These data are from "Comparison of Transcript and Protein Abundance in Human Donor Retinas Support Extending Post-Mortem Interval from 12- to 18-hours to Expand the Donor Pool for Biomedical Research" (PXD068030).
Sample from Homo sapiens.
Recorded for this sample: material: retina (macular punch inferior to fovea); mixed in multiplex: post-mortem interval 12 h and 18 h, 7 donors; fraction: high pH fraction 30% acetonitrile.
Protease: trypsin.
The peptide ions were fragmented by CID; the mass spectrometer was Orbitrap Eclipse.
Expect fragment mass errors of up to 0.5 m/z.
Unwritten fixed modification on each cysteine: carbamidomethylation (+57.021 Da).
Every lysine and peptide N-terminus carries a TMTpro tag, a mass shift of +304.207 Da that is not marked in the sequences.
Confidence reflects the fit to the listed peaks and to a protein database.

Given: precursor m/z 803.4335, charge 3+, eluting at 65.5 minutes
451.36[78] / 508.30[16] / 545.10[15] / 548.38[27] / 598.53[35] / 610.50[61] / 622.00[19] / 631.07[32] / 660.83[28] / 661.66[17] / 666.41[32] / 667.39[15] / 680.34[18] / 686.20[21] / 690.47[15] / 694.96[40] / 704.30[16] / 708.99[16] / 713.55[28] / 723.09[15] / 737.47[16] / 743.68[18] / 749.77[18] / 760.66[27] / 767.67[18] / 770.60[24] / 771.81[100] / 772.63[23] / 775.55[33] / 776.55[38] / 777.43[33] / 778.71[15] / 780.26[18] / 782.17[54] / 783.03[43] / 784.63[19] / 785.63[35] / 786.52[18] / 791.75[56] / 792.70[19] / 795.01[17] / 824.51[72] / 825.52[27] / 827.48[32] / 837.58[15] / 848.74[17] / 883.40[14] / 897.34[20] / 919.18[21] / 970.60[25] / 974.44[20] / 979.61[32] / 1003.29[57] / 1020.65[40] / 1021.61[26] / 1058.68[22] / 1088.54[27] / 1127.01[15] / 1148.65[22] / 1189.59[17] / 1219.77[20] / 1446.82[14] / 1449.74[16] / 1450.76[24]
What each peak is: 451.36 -> y(1); 598.53 -> y(2); 713.55 -> y(3); 827.48 -> y(4); 974.44 -> y(5); 1088.54 -> y(6); 1189.59 -> y(7); 631.07 -> y(8)++; 694.96 -> y(9)++; 666.41 -> b(3); 824.51 -> b(5); 1020.65 -> b(7); 1148.65 -> b(8); 1219.77 -> b(9); 610.50 -> b(9)++; 660.83 -> b(10)++; 791.75 -> b(12)++; 848.74 -> b(13)++; 979.61 -> b(15)++; 622.00 -> y(8)-H2O++; 708.99 -> b(11)-H2O++; 970.60 -> b(15)-H2O++; 667.39 -> b(3) M+1; 825.52 -> b(5) M+1; 1021.61 -> b(7) M+1
Candidates, best first:
1. TFIGTPVQATNM[+15.9949]NDFK	0.99
Theoretical neutral mass: 2407.2703 Da; Error: +3.5 ppm; Backbone bonds with an ion: 11 of 15; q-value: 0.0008; Measured neutral mass: 2407.279 Da; Peptide ends: one end was not made by the enzyme